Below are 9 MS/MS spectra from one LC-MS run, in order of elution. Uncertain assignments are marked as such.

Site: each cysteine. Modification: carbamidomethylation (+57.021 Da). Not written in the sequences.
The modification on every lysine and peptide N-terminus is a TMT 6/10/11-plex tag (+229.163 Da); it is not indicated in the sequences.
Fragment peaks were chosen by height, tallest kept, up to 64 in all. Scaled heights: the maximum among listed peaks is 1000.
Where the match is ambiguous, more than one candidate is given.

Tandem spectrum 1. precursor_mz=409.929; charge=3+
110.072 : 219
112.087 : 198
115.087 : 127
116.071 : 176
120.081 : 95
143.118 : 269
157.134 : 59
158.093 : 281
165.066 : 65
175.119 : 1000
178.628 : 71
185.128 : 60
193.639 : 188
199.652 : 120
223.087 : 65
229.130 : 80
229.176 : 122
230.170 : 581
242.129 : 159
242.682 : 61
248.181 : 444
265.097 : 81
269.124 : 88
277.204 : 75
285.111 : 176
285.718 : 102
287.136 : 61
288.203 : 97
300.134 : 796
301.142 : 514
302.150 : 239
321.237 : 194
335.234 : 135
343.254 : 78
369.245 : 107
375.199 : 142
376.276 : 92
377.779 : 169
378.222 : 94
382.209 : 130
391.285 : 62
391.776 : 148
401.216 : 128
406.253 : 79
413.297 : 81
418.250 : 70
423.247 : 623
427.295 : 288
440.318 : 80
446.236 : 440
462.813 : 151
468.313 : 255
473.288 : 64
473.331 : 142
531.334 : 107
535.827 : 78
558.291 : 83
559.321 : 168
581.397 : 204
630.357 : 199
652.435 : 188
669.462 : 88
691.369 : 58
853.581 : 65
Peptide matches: {"RVIAIAAER": 0.99}
Identified fragments: 112.087 Imm-R-NH3; 158.093 y_1-NH3; 175.119 y_1; 193.639 b_1^2; 230.170 tag ion; 287.136 y_2-NH3; 335.234 b_4^2; 375.199 y_3; 391.776 b_5^2; 427.295 b_6^2; 446.236 y_4; 462.813 b_7^2; 468.313 b_2-NH3; 559.321 y_5; 581.397 b_3-NH3; 630.357 y_6; 652.435 b_4-NH3; 669.462 b_4; 853.581 b_6

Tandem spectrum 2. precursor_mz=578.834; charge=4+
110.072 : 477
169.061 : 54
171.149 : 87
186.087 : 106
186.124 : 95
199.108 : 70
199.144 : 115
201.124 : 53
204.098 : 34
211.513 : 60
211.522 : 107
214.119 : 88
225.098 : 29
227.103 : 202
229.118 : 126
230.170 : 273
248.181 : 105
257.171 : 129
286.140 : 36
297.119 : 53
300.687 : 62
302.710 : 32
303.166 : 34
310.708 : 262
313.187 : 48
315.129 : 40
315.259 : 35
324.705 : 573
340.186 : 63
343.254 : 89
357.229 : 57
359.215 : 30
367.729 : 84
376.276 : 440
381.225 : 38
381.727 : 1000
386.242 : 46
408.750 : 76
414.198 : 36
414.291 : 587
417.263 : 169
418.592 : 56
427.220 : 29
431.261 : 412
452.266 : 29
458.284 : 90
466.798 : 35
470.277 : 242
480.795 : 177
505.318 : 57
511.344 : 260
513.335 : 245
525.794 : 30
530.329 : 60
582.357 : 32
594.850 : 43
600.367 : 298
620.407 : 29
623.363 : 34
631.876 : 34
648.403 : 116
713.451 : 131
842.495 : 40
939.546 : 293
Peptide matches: {"LAPHNVVVEGQPELSHK": 0.99}
Identified fragments: 110.072 Imm-H; 171.149 int(VV-CO); 186.087 int(GQ); 186.124 int(NV-CO); 199.108 int(PE-CO); 199.144 int(VV); 201.124 int(LS); 214.119 int(NV); 225.098 int(SH); 227.103 int(PE); 229.118 int(VE); 230.170 tag ion; 257.171 y_2^2; 286.140 int(VEG); 297.119 int(EGQ-H2O); 300.687 y_3^2; 313.187 int(NVV); 315.129 int(EGQ); 315.259 a_1; 324.705 b_4^2; 340.186 int(PEL); 343.254 b_1; 357.229 y_4^2; 376.276 y_1; 381.727 b_5^2; 414.198 int(VEGQ); 414.291 b_2; 427.220 int(PELS); 431.261 b_6^2; 470.277 y_6^2; 480.795 b_7^2; 511.344 b_3; 513.335 y_2; 525.794 y_7-NH3^2; 530.329 b_8^2; 582.357 y_3-H2O; 594.850 b_9^2; 600.367 y_3; 620.407 a_4; 623.363 b_10^2; 648.403 b_4; 713.451 y_4; 842.495 y_5; 939.546 y_6

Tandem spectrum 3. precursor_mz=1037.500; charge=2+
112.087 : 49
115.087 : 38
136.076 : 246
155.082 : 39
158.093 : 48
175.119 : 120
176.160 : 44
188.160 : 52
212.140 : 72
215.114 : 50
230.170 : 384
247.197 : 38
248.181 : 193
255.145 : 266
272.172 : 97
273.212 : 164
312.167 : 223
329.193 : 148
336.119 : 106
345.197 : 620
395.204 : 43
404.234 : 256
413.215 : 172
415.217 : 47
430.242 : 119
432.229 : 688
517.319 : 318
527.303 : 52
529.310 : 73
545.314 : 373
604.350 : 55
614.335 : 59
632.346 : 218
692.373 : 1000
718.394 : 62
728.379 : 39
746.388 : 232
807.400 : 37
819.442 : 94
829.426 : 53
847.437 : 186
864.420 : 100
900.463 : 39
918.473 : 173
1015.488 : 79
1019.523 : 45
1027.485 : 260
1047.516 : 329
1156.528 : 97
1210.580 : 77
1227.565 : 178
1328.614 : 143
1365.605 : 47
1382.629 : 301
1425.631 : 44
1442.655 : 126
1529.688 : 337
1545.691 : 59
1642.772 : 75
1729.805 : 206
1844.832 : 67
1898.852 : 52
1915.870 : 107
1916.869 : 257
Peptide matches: {"DSISNTAEYGDYVTGPR": 0.99}
Identified fragments: 112.087 Imm-R-NH3; 136.076 Imm-Y; 155.082 int(GP); 158.093 y_1-NH3; 175.119 y_1; 230.170 tag ion; 255.145 y_2-NH3; 272.172 y_2; 312.167 y_3-NH3; 329.193 y_3; 336.119 int(YGD); 345.197 b_1; 404.234 a_2; 413.215 y_4-NH3; 430.242 y_4; 432.229 b_2; 517.319 a_3; 527.303 b_3-H2O; 529.310 y_5; 545.314 b_3; 604.350 a_4; 614.335 b_4-H2O; 632.346 b_4; 692.373 y_6; 718.394 a_5; 728.379 b_5-H2O; 746.388 b_5; 807.400 y_7; 819.442 a_6; 829.426 b_6-H2O; 847.437 b_6; 864.420 y_8; 900.463 b_7-H2O; 918.473 b_7; 1019.523 a_8; 1027.485 y_9; 1047.516 b_8; 1156.528 y_10; 1210.580 b_9; 1227.565 y_11; 1328.614 y_12; 1365.605 b_11-NH3; 1382.629 b_11; 1425.631 y_13-NH3; 1442.655 y_13; 1529.688 y_14; 1545.691 b_12; 1642.772 y_15; 1729.805 y_16

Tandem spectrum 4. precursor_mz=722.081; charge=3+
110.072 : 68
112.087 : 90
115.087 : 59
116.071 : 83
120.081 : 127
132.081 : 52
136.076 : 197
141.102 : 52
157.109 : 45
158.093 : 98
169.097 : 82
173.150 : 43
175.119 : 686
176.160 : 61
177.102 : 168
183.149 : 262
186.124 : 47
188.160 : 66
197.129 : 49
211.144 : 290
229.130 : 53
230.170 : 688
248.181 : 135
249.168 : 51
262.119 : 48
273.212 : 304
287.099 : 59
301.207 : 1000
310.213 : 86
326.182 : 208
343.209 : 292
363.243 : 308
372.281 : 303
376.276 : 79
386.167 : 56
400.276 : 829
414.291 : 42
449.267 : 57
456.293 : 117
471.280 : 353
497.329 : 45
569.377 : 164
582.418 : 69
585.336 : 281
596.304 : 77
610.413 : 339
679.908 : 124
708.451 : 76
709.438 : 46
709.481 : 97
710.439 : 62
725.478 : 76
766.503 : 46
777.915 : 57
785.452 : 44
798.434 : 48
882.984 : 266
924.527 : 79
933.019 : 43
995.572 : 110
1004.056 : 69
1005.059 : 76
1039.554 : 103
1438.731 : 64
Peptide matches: {"AVPLVGNDIDTDRIIPAR": 0.99}
Identified fragments: 112.087 Imm-R-NH3; 141.102 int(PA-CO); 157.109 y_1-H2O; 158.093 y_1-NH3; 169.097 int(PA); 175.119 y_1; 183.149 int(PL-CO); 197.129 int(VP); 211.144 int(PL); 229.130 y_2-NH3; 230.170 tag ion; 273.212 a_1; 287.099 int(GND); 301.207 b_1; 310.213 int(VPL); 326.182 y_3-NH3; 343.209 y_3; 363.243 y_6^2; 372.281 a_2; 386.167 int(VGND); 400.276 b_2; 456.293 y_4; 471.280 y_8^2; 497.329 b_3; 569.377 y_5; 582.418 a_4; 585.336 y_10^2; 596.304 int(PLVGND); 610.413 b_4; 708.451 y_6-NH3; 709.481 b_5; 725.478 y_6; 766.503 b_6; 777.915 y_14^2; 798.434 b_13^2; 882.984 y_16^2; 924.527 y_8-NH3; 995.572 b_8; 1039.554 y_9-NH3; 1438.731 y_13-NH3

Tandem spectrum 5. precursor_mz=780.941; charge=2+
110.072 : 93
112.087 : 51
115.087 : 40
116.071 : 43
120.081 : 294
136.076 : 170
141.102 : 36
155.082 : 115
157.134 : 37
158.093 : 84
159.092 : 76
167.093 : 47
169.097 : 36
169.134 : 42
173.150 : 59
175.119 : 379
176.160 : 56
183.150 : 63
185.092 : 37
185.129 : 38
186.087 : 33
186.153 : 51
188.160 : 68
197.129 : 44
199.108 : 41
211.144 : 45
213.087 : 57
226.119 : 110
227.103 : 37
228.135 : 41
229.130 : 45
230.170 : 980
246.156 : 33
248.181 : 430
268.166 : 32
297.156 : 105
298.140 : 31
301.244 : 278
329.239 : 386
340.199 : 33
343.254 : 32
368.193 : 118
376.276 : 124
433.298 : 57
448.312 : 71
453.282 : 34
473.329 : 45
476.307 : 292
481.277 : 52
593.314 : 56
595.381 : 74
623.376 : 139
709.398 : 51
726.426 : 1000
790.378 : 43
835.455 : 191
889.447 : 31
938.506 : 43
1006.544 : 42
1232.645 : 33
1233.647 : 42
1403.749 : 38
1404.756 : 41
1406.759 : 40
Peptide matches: {"VFFPDPGAAALAR": 0.99}
Identified fragments: 112.087 Imm-R-NH3; 120.081 Imm-F; 155.082 int(PG); 157.134 int(AL-CO); 158.093 y_1-NH3; 175.119 y_1; 185.092 int(PD-CO); 185.129 int(AL); 213.087 int(PD); 226.119 int(PGA); 229.130 y_2-NH3; 230.170 tag ion; 246.156 y_2; 297.156 int(PGAA); 301.244 a_1; 329.239 b_1; 368.193 int(PGAAA); 448.312 a_2; 476.307 b_2; 481.277 int(PGAAAL); 595.381 a_3; 623.376 b_3; 709.398 y_8-NH3; 726.426 y_8; 835.455 b_5; 938.506 y_10; 1232.645 y_12; 1233.647 y_12 13C

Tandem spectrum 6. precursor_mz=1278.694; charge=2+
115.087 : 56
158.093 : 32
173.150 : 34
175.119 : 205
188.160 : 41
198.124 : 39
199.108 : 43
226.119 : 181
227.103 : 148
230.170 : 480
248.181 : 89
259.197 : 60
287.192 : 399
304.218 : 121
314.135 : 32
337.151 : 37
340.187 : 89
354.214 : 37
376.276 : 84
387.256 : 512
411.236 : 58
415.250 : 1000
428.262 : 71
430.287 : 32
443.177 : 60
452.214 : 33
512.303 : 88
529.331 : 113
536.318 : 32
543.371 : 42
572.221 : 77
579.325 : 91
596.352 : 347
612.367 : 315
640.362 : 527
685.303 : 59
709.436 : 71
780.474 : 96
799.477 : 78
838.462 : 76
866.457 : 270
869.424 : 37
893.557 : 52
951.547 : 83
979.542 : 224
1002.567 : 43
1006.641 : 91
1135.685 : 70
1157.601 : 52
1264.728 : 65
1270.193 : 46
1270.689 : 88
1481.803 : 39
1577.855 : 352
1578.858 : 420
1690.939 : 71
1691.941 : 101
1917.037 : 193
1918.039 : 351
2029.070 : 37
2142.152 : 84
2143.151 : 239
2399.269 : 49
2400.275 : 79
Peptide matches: {"GQPQPELPSEEELLALPAGPVR": 0.99}
Identified fragments: 158.093 y_1-NH3; 175.119 y_1; 198.124 int(QP-CO); 199.108 int(PE-CO); 226.119 int(QP); 227.103 int(PE); 230.170 tag ion; 259.197 a_1; 287.192 b_1; 314.135 int(PSE); 340.187 int(PEL); 354.214 y_3-NH3; 387.256 a_2; 411.236 y_4-NH3; 415.250 b_2; 428.262 y_4; 443.177 int(PSEE); 452.214 int(PQPE); 512.303 b_3; 572.221 int(PSEEE); 579.325 y_6-NH3; 596.352 y_6; 612.367 a_4; 640.362 b_4; 685.303 int(PSEEEL); 709.436 y_7; 780.474 y_8; 838.462 a_6; 866.457 b_6; 893.557 y_9; 951.547 a_7; 979.542 b_7; 1006.641 y_10; 1135.685 y_11; 1264.728 y_12; 1270.193 prec-NH3^2; 1270.689 prec-NH3^2 13C; 1577.855 y_15; 1578.858 y_15 13C; 1690.939 y_16; 1691.941 y_16 13C; 1917.037 y_18; 1918.039 y_18 13C; 2142.152 y_20

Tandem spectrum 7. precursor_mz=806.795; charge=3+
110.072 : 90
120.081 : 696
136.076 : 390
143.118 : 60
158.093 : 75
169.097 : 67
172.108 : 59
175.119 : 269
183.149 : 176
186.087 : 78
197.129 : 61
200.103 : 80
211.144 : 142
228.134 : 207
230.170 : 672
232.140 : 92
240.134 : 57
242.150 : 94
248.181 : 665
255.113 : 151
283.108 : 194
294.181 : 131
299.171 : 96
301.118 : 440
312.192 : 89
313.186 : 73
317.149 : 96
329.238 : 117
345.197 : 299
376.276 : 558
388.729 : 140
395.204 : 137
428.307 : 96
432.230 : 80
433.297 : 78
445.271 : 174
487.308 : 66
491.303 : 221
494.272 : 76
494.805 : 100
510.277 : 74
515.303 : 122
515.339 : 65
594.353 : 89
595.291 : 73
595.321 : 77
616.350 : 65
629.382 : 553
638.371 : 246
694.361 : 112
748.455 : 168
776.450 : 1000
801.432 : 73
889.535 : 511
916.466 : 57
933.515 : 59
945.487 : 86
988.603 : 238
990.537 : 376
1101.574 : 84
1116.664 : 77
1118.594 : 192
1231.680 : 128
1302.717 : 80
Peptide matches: {"VVSNFIVQALQGQPLTVYGR": 0.99}
Identified fragments: 120.081 Imm-F; 136.076 Imm-Y; 158.093 y_1-NH3; 172.108 int(QA-CO); 175.119 y_1; 183.149 int(PL-CO); 186.087 int(QG); 200.103 int(QA); 211.144 int(PL); 228.134 int(VQ); 230.170 tag ion; 232.140 y_2; 242.150 int(LQ); 294.181 int(PLT-H2O); 299.171 int(VQA); 312.192 int(PLT); 313.186 int(QAL); 329.238 b_1; 395.204 y_3; 428.307 b_2; 494.272 y_4; 515.339 b_3; 595.321 y_5; 629.382 b_4; 748.455 a_5; 776.450 b_5; 889.535 b_6; 933.515 y_8; 988.603 b_7; 990.537 y_9; 1101.574 y_10-NH3; 1116.664 b_8; 1118.594 y_10; 1231.680 y_11; 1302.717 y_12

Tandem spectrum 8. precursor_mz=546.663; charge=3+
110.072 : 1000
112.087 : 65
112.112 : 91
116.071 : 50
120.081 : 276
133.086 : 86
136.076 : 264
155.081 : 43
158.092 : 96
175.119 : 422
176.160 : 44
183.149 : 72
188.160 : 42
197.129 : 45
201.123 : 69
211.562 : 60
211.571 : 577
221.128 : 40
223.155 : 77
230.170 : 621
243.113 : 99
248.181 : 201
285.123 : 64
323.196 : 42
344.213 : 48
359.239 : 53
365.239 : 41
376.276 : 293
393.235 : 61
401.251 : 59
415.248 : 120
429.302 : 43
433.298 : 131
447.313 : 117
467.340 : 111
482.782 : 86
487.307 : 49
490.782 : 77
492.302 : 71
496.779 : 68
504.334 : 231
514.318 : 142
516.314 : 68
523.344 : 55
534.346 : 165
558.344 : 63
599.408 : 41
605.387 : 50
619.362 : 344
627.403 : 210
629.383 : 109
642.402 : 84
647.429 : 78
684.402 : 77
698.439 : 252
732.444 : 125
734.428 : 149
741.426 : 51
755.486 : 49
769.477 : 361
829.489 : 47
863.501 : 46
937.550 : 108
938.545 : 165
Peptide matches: {"NIGIAAHIDAGK": 0.99}
Identified fragments: 110.072 Imm-H; 230.170 tag ion; 344.213 b_1; 376.276 y_1; 429.302 a_2; 433.298 y_2; 487.307 y_3-NH3; 504.334 y_3; 514.318 b_3; 599.408 a_4; 619.362 y_4; 627.403 b_4; 698.439 b_5; 732.444 y_5; 769.477 b_6

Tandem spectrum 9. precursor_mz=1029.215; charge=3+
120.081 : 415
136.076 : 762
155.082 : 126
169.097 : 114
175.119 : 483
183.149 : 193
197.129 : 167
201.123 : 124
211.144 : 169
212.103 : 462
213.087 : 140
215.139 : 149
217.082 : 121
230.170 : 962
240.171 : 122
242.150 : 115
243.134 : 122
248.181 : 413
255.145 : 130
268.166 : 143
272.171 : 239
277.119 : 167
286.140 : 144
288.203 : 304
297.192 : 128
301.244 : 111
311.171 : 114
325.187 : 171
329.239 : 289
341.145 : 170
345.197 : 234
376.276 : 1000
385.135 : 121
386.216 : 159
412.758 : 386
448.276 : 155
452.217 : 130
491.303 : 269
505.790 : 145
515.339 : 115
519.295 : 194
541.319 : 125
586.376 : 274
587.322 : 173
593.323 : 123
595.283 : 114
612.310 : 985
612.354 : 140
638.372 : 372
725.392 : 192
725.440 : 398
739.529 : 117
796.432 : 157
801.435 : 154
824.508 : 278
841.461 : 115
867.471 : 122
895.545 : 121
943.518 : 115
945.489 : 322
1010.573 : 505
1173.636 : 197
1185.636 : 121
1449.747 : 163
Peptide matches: {"QTPGEVTIEVVTSEAISTADALQLDLR": 0.60, "something unlisted": 0.40}
Identified fragments: 175.119 y_1; 230.170 tag ion; 288.203 y_2; 841.461 b_6; 943.518 y_8

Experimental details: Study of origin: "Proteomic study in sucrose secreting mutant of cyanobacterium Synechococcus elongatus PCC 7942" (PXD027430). Taxon: Synechococcus elongatus PCC 7942 = FACHB-805. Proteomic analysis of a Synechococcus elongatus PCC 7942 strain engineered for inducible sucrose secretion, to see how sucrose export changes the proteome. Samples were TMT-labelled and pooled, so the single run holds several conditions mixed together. Protein pellets digested with trypsin in ammonium bicarbonate/trifluoroethanol after TCEP/iodoacetamide; C18 StageTip cleanup; TMT labelling, pooled, SepPak cleanup; nanoLC C18 125 min gradient; Q Exactive HF-X, top-10 HCD. Experimental condition: strain: PCC 7942. enzyme=trypsin.